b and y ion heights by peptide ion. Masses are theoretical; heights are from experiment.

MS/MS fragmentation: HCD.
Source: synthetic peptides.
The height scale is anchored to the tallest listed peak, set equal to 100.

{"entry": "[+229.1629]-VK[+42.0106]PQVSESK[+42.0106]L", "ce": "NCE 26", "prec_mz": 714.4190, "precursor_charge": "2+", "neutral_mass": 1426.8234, "moz": [302.207, 329.239, 389.239, 412.266, 455.782, 499.344, 518.282, 520.303, 563.819, 605.314, 648.872, 704.383, 724.456, 823.524, 910.556, 929.494, 1039.599, 1099.599, 1126.631, 1296.736], "ab": [84, 8, 43, 49, 16, 68, 4, 5, 2, 13, 2, 3, 29, 80, 29, 10, 71, 2, 100, 3], "assignment": ["y2", "b1", "y3", "b5++", "b6++", "b2", "y4", "b7++", "b8++", "y5", "b9++", "y6", "b4", "b5", "b6", "y8", "b7", "y9", "b8", "b9"]}

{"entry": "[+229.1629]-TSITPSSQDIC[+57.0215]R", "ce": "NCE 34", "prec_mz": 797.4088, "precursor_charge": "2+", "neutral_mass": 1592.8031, "moz": [175.119, 331.218, 335.150, 418.250, 448.234, 481.722, 531.334, 563.261, 632.382, 691.319, 778.351, 816.466, 865.383, 903.498, 962.436, 1031.557, 1063.484, 1146.584, 1176.568, 1259.668, 1263.600, 1419.699], "ab": [35, 40, 10, 48, 100, 2, 50, 6, 85, 3, 5, 10, 5, 5, 53, 4, 26, 37, 9, 5, 21, 5], "assignment": ["y1", "b1", "y2", "b2", "y3", "y8++", "b3", "y4", "b4", "y5", "y6", "b6", "y7", "b7", "y8", "b8", "y9", "b9", "y10", "b10", "y11", "b11"]}

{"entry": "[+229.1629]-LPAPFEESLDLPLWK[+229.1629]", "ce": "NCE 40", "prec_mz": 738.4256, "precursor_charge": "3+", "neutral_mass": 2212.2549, "moz": [343.254, 376.276, 386.750, 440.307, 511.344, 562.355, 608.397, 675.439, 755.465, 772.492, 884.508, 1000.603, 1013.551, 1100.583, 1328.694, 1441.778], "ab": [41, 47, 4, 8, 100, 67, 2, 20, 35, 66, 22, 5, 9, 7, 11, 1], "assignment": ["b1", "y1", "y4++", "b2", "b3", "y2", "b4", "y3", "b5", "y4", "b6", "y6", "b7", "b8", "b10", "b11"]}

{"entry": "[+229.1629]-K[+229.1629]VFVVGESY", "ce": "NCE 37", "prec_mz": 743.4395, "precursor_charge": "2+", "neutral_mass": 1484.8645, "moz": [182.081, 269.113, 466.820, 516.354, 544.865, 587.428, 609.387, 652.903, 686.497, 833.565, 932.633, 1031.702, 1088.723, 1217.766], "ab": [22, 25, 100, 48, 54, 28, 49, 13, 19, 38, 29, 10, 9, 6], "assignment": ["y1", "y2", "b4++", "b5++", "b6++", "b1", "b7++", "b8++", "b2", "b3", "b4", "b5", "b6", "b7"]}

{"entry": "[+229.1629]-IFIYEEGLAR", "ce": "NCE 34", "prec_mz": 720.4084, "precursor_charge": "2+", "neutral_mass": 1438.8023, "moz": [175.119, 246.156, 343.254, 359.240, 416.262, 490.323, 545.304, 603.407, 674.347, 766.470, 837.410, 895.513, 950.494, 1024.555, 1081.577, 1097.563, 1194.661, 1265.698], "ab": [59, 7, 100, 2, 71, 54, 44, 43, 12, 28, 35, 41, 30, 29, 38, 96, 16, 13], "assignment": ["y1", "y2", "b1", "y3", "y4", "b2", "y5", "b3", "y6", "b4", "y7", "b5", "y8", "b6", "b7", "y9", "b8", "b9"]}

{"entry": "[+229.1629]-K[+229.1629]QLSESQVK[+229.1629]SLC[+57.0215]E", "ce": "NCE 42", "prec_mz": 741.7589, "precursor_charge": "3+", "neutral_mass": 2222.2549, "moz": [148.060, 294.218, 308.091, 358.247, 414.789, 458.305, 522.826, 566.342, 587.428, 630.372, 679.906, 715.487, 828.571, 858.535, 865.465, 915.603, 964.534, 1044.645, 1131.677, 1179.624, 1259.736, 1358.804], "ab": [21, 47, 47, 100, 53, 60, 74, 57, 67, 88, 16, 34, 13, 11, 27, 8, 11, 22, 14, 7, 17, 9], "assignment": ["y1", "b1++", "y2", "b2++", "b3++", "b4++", "b5++", "b6++", "b1", "b7++", "b8++", "b2", "b3", "b9++", "y5", "b4", "y6", "b5", "b6", "y8", "b7", "b8"]}

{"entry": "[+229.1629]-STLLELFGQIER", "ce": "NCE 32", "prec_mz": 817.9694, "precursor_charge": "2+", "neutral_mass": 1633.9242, "moz": [175.119, 304.162, 317.202, 417.246, 418.250, 531.334, 545.304, 602.326, 644.418, 749.394, 773.461, 862.478, 886.545, 991.521, 1033.613, 1090.635, 1104.605, 1217.689, 1218.693, 1318.737, 1331.777, 1460.820], "ab": [84, 7, 44, 10, 38, 57, 6, 23, 51, 32, 100, 61, 77, 51, 33, 20, 50, 30, 47, 38, 13, 37], "assignment": ["y1", "y2", "b1", "y3", "b2", "b3", "y4", "y5", "b4", "y6", "b5", "y7", "b6", "y8", "b7", "b8", "y9", "y10", "b9", "y11", "b10", "b11"]}

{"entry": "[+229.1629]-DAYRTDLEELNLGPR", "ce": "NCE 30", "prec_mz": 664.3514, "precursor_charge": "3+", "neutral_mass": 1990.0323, "moz": [175.119, 272.172, 329.193, 345.197, 368.203, 416.234, 418.727, 442.277, 476.240, 532.782, 556.320, 579.298, 597.304, 661.825, 669.404, 718.367, 775.388, 788.410, 798.447, 823.928, 831.930, 860.441, 908.968, 927.489, 1040.573, 1155.600, 1256.648], "ab": [9, 4, 10, 14, 12, 7, 3, 6, 100, 4, 8, 7, 11, 17, 12, 12, 16, 1, 9, 11, 4, 8, 3, 7, 16, 2, 2], "assignment": ["y1", "y2", "y3", "b1", "b4++", "b2", "b5++", "y4", "b6++", "b7++", "y5", "b3", "b8++", "b9++", "y6", "b10++", "b11++", "y13++", "y7", "y14++", "b12++", "b13++", "b14++", "y8", "y9", "y10", "y11"]}

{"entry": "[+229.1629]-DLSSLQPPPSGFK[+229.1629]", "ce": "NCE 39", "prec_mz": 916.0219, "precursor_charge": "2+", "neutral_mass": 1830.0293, "moz": [345.197, 376.276, 431.255, 458.281, 479.782, 523.344, 545.313, 580.366, 632.345, 667.398, 745.429, 764.450, 861.503, 873.488, 958.556, 970.541, 1086.615], "ab": [62, 35, 26, 32, 9, 13, 40, 23, 86, 14, 57, 63, 96, 78, 100, 4, 1], "assignment": ["b1", "y1", "y6++", "b2", "y7++", "y2", "b3", "y3", "b4", "y4", "b5", "y5", "y6", "b6", "y7", "b7", "y8"]}

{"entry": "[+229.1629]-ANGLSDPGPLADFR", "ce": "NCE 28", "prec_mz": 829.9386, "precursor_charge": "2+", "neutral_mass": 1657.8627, "moz": [175.119, 301.207, 322.187, 415.250, 585.356, 787.415, 872.462, 1337.690], "ab": [3, 3, 44, 3, 3, 100, 97, 15], "assignment": ["y1", "b1", "y2", "b2", "b4", "b6", "y8", "b12"]}

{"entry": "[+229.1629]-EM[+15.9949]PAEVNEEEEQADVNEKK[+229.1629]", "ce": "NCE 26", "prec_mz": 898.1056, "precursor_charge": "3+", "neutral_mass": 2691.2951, "moz": [317.210, 359.213, 374.232, 376.276, 423.766, 481.279, 504.371, 506.248, 516.798, 580.827, 633.413, 645.349, 674.338, 709.870, 747.456, 774.391, 803.381, 846.525, 902.449, 961.552, 1016.492, 1032.589, 1094.034, 1145.535, 1160.647, 1274.577, 1289.690, 1403.620, 1418.732, 1532.662, 1547.775], "ab": [2, 30, 20, 57, 38, 20, 59, 54, 22, 17, 36, 15, 37, 13, 86, 8, 100, 45, 80, 80, 38, 74, 14, 28, 30, 27, 20, 16, 15, 14, 10], "assignment": ["y3++", "b1", "y4++", "y1", "y5++", "y6++", "y2", "b2", "y7++", "y8++", "y3", "y9++", "b4", "y10++", "y4", "y11++", "b5", "y5", "b6", "y6", "b7", "y7", "y17++", "b8", "y8", "b9", "y9", "b10", "y10", "b11", "y11"]}

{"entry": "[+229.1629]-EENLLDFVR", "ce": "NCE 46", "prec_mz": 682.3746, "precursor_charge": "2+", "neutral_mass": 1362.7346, "moz": [175.119, 274.187, 359.213, 421.256, 488.255, 536.283, 602.298, 649.367, 715.382, 762.451, 828.466, 876.494, 943.493, 1005.536], "ab": [85, 8, 29, 85, 36, 10, 100, 6, 61, 5, 11, 12, 77, 13], "assignment": ["y1", "y2", "b1", "y3", "b2", "y4", "b3", "y5", "b4", "y6", "b5", "y7", "b6", "y8"]}

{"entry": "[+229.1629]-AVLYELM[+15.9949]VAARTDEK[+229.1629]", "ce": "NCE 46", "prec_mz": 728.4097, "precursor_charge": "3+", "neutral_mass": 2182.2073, "moz": [301.207, 376.276, 400.276, 439.251, 474.769, 505.318, 510.288, 513.360, 559.822, 620.345, 676.423, 721.393, 805.466, 918.550, 1019.568], "ab": [100, 40, 82, 2, 2, 38, 5, 71, 7, 15, 36, 16, 59, 12, 4], "assignment": ["b1", "y1", "b2", "y5++", "y6++", "y2", "y7++", "b3", "y8++", "y3", "b4", "y4", "b5", "b6", "y7"]}

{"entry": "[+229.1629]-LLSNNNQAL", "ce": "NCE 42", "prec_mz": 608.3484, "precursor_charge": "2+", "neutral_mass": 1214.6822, "moz": [132.102, 203.139, 343.254, 456.338, 543.370, 657.413, 771.456, 885.499, 1013.558], "ab": [15, 7, 78, 100, 44, 54, 42, 16, 1], "assignment": ["y1", "y2", "b1", "b2", "b3", "b4", "b5", "b6", "b7"]}